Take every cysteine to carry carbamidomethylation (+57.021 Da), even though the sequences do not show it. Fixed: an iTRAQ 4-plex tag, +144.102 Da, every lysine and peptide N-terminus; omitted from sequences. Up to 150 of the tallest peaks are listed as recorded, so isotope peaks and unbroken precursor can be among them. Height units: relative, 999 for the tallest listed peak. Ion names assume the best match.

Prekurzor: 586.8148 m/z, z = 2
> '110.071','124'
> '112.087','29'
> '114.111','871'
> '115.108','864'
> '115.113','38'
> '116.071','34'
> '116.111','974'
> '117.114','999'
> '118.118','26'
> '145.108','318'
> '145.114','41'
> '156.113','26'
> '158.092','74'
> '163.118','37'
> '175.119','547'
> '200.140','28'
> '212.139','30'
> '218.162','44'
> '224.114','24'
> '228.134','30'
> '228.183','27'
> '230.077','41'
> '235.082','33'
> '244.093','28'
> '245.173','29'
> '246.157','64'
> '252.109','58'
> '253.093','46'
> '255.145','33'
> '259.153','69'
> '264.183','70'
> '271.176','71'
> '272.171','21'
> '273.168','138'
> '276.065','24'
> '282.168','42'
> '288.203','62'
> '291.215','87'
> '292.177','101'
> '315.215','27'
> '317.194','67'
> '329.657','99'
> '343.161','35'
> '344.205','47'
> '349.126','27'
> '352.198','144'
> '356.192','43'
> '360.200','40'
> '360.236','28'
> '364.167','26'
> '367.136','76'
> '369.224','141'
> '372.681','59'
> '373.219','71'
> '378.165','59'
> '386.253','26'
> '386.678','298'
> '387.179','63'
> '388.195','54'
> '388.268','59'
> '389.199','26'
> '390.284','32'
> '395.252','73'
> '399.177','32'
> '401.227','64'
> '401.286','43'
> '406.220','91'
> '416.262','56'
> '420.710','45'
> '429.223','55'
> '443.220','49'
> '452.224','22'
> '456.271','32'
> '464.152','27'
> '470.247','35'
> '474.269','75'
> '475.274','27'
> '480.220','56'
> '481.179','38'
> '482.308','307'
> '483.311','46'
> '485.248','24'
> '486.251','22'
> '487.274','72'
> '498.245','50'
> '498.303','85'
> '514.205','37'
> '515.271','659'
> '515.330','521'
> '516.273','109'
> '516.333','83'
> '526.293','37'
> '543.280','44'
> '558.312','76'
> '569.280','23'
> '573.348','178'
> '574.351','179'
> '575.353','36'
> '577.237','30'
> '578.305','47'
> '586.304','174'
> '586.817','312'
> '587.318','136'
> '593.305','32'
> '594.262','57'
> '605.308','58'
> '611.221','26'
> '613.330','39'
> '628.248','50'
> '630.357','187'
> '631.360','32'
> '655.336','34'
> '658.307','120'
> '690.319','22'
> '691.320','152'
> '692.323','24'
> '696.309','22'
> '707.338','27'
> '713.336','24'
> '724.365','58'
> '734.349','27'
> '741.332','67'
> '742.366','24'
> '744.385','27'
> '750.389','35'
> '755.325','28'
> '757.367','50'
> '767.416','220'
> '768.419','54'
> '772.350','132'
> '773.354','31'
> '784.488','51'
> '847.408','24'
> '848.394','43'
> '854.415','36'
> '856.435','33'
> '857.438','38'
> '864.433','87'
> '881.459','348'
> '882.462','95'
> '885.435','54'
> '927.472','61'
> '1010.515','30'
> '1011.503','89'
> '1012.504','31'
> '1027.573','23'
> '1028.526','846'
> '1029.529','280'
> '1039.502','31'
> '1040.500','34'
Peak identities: {"175.119": "y1 +R", "288.203": "y2 +L", "401.286": "y3 +L", "515.330": "y4 +N", "630.357": "y5 +D", "767.416": "y6 +H", "881.459": "y7 +N", "292.177": "b1 +F", "406.220": "b2 +N", "543.280": "b3 +H", "658.307": "b4 +D", "329.657": "b4^2", "772.350": "b5 +N", "386.678": "b5^2", "885.435": "b6 +L", "443.220": "b6^2", "158.092": "y1-NH3", "271.176": "y2-NH3", "498.303": "y4-NH3", "613.330": "y5-NH3", "750.389": "y6-NH3", "864.433": "y7-NH3", "755.325": "b5-NH3", "378.165": "b5-NH3^2", "264.183": "a1", "857.438": "a6", "578.305": "prec-NH3^2", "586.817": "prec^2", "343.161": "int DNL", "367.136": "int NHD", "480.220": "int HDNL", "481.179": "int NHDN", "110.071": "immonium H", "112.087": "immonium R-NH3", "145.108": "cleaved tag", "114.111": "reporter ion", "115.108": "reporter ion", "115.113": "reporter ion", "116.111": "reporter ion", "117.114": "reporter ion", "118.118": "reporter ion isotope", "387.179": "b5^2 isotope", "516.333": "y4 isotope", "587.318": "prec^2 isotope", "631.360": "y5 isotope", "768.419": "y6 isotope", "773.354": "b5 isotope", "882.462": "y7 isotope"}
Potential peptides:
* FNHDNLLR | firm, 99%
PTMs: only the fixed ones | Theoretical neutral mass: 1171.6220 Da | Precursor error: -5.9 ppm | Explained intensity: 56% | Bond coverage: 7 of 7 | From protein: Tektin-4 (Tekt4, Q149S1) | Position in protein: 260-267

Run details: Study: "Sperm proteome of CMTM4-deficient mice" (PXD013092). In terms of species, the sample is from Mus musculus. The digestion used trypsin. The peptides were measured on Q Exactive.